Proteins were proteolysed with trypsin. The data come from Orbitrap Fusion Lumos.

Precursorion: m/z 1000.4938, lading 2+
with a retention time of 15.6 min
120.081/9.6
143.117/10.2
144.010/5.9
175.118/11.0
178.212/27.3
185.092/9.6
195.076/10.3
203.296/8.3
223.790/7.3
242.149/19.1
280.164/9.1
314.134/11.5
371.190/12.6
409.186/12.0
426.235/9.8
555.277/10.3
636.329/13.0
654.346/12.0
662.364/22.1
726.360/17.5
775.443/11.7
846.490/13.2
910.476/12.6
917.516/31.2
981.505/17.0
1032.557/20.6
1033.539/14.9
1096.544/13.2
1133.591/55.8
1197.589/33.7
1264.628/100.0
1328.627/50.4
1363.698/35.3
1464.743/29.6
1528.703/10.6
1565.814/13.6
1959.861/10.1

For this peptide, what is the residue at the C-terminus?
Arginine, written R.

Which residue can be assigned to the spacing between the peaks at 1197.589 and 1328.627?
They sit 131.038 apart, and that matches methionine (M) (residue mass 131.040).

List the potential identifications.
#1 AGIETTVMTDAAIFAVM(ox)SR [99%]

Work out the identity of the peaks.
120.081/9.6 Imm-F
143.117/10.2 unassigned
144.010/5.9 unassigned
175.118/11.0 y1
178.212/27.3 unassigned
185.092/9.6 unassigned
195.076/10.3 unassigned
203.296/8.3 unassigned
223.790/7.3 unassigned
242.149/19.1 b3
280.164/9.1 unassigned
314.134/11.5 unassigned
371.190/12.6 b4
409.186/12.0 y3
426.235/9.8 unassigned
555.277/10.3 b6-H2O
636.329/13.0 unassigned
654.346/12.0 b7-H2O
662.364/22.1 y6-CH4SO
726.360/17.5 y6
775.443/11.7 y7-CH4SO
846.490/13.2 unassigned
910.476/12.6 y8
917.516/31.2 y9-CH4SO
981.505/17.0 y9
1032.557/20.6 unassigned
1033.539/14.9 unassigned
1096.544/13.2 y10
1133.591/55.8 y11-CH4SO
1197.589/33.7 y11
1264.628/100.0 y12-CH4SO
1328.627/50.4 y12
1363.698/35.3 y13-CH4SO
1464.743/29.6 y14-CH4SO
1528.703/10.6 unassigned
1565.814/13.6 unassigned
1959.861/10.1 unassigned